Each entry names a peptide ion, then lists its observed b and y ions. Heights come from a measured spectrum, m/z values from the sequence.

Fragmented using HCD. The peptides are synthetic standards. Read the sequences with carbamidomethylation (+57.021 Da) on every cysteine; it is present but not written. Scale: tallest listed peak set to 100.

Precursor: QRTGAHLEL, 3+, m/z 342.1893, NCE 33
pic 514.273 intensité 100 "b5"
pic 326.170 intensité 59 "b6++"
pic 651.332 intensité 52 "b6"
pic 132.102 intensité 34 "y1"
pic 382.712 intensité 6 "b7++"
pic 443.236 intensité 6 "b4"
pic 386.215 intensité 5 "b3"
pic 447.233 intensité 3 "b8++"
pic 285.167 intensité 3 "b2"

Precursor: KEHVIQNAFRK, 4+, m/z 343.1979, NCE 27
pic 450.282 intensité 100 "y3"
pic 438.756 intensité 52 "y7++"
pic 635.362 intensité 46 "y5"
pic 521.319 intensité 45 "y4"
pic 382.214 intensité 30 "y6++"
pic 395.204 intensité 28 "b3"
pic 303.214 intensité 22 "y2"
pic 408.560 intensité 20 "b10+++"
pic 763.421 intensité 19 "y6"
pic 494.272 intensité 19 "b4"
pic 261.163 intensité 18 "y4++"
pic 304.182 intensité 18 "b5++"
pic 488.290 intensité 14 "y8++"
pic 368.211 intensité 13 "b6++"
pic 414.563 intensité 13 "y10+++"
pic 607.356 intensité 9 "b5"
pic 147.113 intensité 7 "y1"
pic 425.233 intensité 7 "b7++"
pic 371.549 intensité 6 "y9+++"
pic 318.185 intensité 5 "y5++"
pic 225.645 intensité 5 "y3++"
pic 198.106 intensité 4 "b3++"
pic 735.415 intensité 3 "b6"
pic 258.145 intensité 3 "b2"
pic 292.840 intensité 2 "y7+++"
pic 247.640 intensité 2 "b4++"
pic 325.863 intensité 2 "y8+++"
pic 876.505 intensité 1 "y7"
pic 556.820 intensité 1 "y9++"

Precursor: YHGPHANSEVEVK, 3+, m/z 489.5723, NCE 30
pic 147.113 intensité 100 "y1"
pic 246.181 intensité 76 "y2"
pic 583.794 intensité 69 "y11++"
pic 301.130 intensité 63 "b2"
pic 652.323 intensité 40 "y12++"
pic 497.212 intensité 35 "b9++"
pic 611.268 intensité 35 "b11++"
pic 506.757 intensité 32 "y9++"
pic 296.635 intensité 31 "b5++"
pic 546.747 intensité 23 "b10++"
pic 690.367 intensité 22 "y6"
pic 875.447 intensité 22 "y8"
pic 804.410 intensité 19 "y7"
pic 592.263 intensité 18 "b5"
pic 332.154 intensité 15 "b6++"

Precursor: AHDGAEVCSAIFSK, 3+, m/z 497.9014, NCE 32
pic 581.231 intensité 100 "b6"
pic 652.366 intensité 55 "y6"
pic 381.213 intensité 39 "y3"
pic 812.397 intensité 36 "y7"
pic 452.189 intensité 32 "b5"
pic 680.300 intensité 29 "b7"
pic 234.145 intensité 26 "y2"
pic 494.297 intensité 21 "y4"
pic 209.103 intensité 20 "b2"
pic 565.334 intensité 20 "y5"
pic 147.113 intensité 10 "y1"
pic 381.152 intensité 9 "b4"
pic 324.130 intensité 8 "b3"
pic 406.702 intensité 7 "y7++"
pic 291.119 intensité 4 "b6++"
pic 340.654 intensité 3 "b7++"
pic 911.466 intensité 2 "y8"
pic 840.331 intensité 2 "b8"
pic 998.400 intensité 2 "b10"
pic 420.669 intensité 1 "b8++"

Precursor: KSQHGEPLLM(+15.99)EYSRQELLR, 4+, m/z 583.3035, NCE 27
pic 555.299 intensité 100 "y13+++"
pic 670.835 intensité 72 "y10++"
pic 727.377 intensité 63 "y11++"
pic 832.445 intensité 60 "y13++"
pic 334.162 intensité 50 "b6++"
pic 439.230 intensité 41 "b8++"
pic 667.316 intensité 37 "b6"
pic 597.317 intensité 33 "y9++"
pic 382.688 intensité 28 "b7++"
pic 495.772 intensité 21 "b9++"
pic 532.796 intensité 19 "y8++"
pic 734.704 intensité 16 "y18+++"
pic 783.919 intensité 16 "y12++"
pic 877.453 intensité 12 "b8"
pic 485.254 intensité 11 "y11+++"
pic 569.290 intensité 11 "b10++"
pic 175.119 intensité 9 "y1"
pic 481.252 intensité 8 "b4"
pic 663.007 intensité 8 "y16+++"
pic 241.130 intensité 6 "b4++"
pic 451.264 intensité 6 "y7++"
pic 598.314 intensité 6 "y14+++"
pic 269.640 intensité 5 "b5++"
pic 538.273 intensité 4 "b5"
pic 447.559 intensité 4 "y10+++"
pic 401.287 intensité 4 "y3"
pic 925.477 intensité 3 "y15++"
pic 633.811 intensité 3 "b11++"
pic 990.537 intensité 2 "b9"
pic 288.203 intensité 2 "y2"
pic 896.967 intensité 2 "y14++"
pic 344.193 intensité 2 "b3"

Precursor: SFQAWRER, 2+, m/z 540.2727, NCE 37
pic 175.119 intensité 100 "y1"
pic 235.108 intensité 46 "b2"
pic 423.222 intensité 29 "y6++"
pic 363.166 intensité 27 "b3"
pic 496.757 intensité 26 "y7++"
pic 304.162 intensité 24 "y2"
pic 717.379 intensité 22 "y5"
pic 776.384 intensité 18 "b6"
pic 905.426 intensité 17 "b7"
pic 845.438 intensité 15 "y6"
pic 359.193 intensité 15 "y5++"
pic 434.203 intensité 15 "b4"
pic 646.342 intensité 14 "y4"
pic 323.675 intensité 6 "y4++"
pic 460.263 intensité 6 "y3"
pic 620.283 intensité 2 "b5"
pic 453.217 intensité 1 "b7++"

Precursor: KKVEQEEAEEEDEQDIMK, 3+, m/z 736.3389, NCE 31
pic 878.392 intensité 100 "y7"
pic 1007.435 intensité 75 "y8"
pic 1136.478 intensité 63 "y9"
pic 278.153 intensité 60 "y2"
pic 129.102 intensité 54 "b2++"
pic 147.113 intensité 53 "y1"
pic 763.365 intensité 47 "y6"
pic 942.489 intensité 44 "b8"
pic 634.323 intensité 43 "y5"
pic 506.264 intensité 39 "y4"
pic 871.452 intensité 39 "b7"
pic 1071.532 intensité 34 "b9"
pic 391.237 intensité 31 "y3"
pic 742.409 intensité 30 "b6"
pic 536.269 intensité 27 "b9++"
pic 1265.520 intensité 27 "y10"
pic 471.748 intensité 25 "b8++"
pic 436.230 intensité 23 "b7++"
pic 600.791 intensité 22 "b10++"
pic 1200.574 intensité 20 "b10"
pic 356.266 intensité 18 "b3"
pic 485.308 intensité 15 "b4"
pic 1336.557 intensité 14 "y11"
pic 665.312 intensité 13 "b11++"
pic 722.826 intensité 13 "b12++"
pic 613.367 intensité 13 "b5"
pic 257.197 intensité 12 "b2"
pic 371.708 intensité 8 "b6++"
pic 908.890 intensité 7 "b15++"
pic 787.347 intensité 6 "b13++"
pic 439.700 intensité 5 "y7++"

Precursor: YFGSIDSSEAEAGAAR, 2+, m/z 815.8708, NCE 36
pic 1063.465 intensité 100 "y11"
pic 948.438 intensité 86 "y10"
pic 1320.603 intensité 51 "y14"
pic 311.139 intensité 43 "b2"
pic 645.331 intensité 37 "y7"
pic 861.406 intensité 37 "y9"
pic 445.252 intensité 34 "y5"
pic 1176.549 intensité 25 "y12"
pic 774.374 intensité 20 "y8"
pic 175.119 intensité 18 "y1"
pic 368.160 intensité 16 "b3"
pic 1263.581 intensité 14 "y13"
pic 574.294 intensité 13 "y6"
pic 374.215 intensité 12 "y4"
pic 455.193 intensité 6 "b4"
pic 246.156 intensité 5 "y2"
pic 1467.671 intensité 3 "y15"
pic 317.193 intensité 3 "y3"